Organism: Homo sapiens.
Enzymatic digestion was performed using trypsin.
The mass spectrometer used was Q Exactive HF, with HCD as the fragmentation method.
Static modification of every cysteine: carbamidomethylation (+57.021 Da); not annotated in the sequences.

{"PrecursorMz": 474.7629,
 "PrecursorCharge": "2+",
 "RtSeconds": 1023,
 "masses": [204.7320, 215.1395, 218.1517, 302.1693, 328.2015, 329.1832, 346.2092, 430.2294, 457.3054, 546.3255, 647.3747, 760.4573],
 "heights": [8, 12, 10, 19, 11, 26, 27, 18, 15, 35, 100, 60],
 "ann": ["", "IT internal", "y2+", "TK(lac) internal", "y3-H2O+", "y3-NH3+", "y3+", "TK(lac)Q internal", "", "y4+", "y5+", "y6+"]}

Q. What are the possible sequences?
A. GMITK(lac)QAK
Reliability: 90%

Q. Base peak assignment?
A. Peak m/z 647.3747 -> y5+: the last 5 residues (TKQAK), charge 1+.